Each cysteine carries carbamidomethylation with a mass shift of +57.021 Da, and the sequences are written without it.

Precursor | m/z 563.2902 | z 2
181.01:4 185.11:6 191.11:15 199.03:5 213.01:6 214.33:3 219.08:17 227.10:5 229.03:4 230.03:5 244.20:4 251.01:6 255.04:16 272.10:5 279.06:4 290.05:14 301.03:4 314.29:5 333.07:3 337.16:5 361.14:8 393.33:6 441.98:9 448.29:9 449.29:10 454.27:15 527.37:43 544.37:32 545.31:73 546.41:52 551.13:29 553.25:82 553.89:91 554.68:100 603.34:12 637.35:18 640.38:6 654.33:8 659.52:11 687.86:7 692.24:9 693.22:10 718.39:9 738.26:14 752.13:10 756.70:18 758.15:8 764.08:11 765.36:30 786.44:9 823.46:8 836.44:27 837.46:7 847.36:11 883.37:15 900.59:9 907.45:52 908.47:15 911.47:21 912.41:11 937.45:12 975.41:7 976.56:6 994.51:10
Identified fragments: {"a2": 191.11, "b2": 219.08, "b3-H2O": 272.10, "b3": 290.05, "b4": 361.14, "y3": 393.33, "y8++": 454.27, "p-H2O++": 554.68, "y5": 637.35, "y6": 765.36, "y7": 836.44, "y7 isotope": 837.46, "y8": 907.45, "y8 isotope": 908.47, "b9": 975.41}
Proposed peptide: AFAAQEDLEK(+4.03) [0.99]
Mods: a SILAC label on K10
Chemical formula: C49H72[2H]4N12O18
Calculated monoisotopic mass: 1124.5652 Da
Matched intensity: 31%
Backbone bonds with an ion: 6 of 9
Source protein: Radixin (RDX, P35241)
Location: 449-458
Taxon: Homo sapiens
Measured neutral mass: 1124.566 Da
Order not fixed by the main ion series: A1-F2, E6-D7, L8-E9

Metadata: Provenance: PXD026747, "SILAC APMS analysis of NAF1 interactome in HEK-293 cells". Material from Homo sapiens was analysed. SILAC (light/medium/heavy) GFP-Trap IP, SDS-PAGE, ten gel slices, in-gel trypsin digestion, nanoLC on LTQ Orbitrap Elite, CID in ion trap. The protein sample was treated with trypsin for digestion. Spectra from LTQ Orbitrap Elite. Fragment m/z values are accurate only to about 0.5.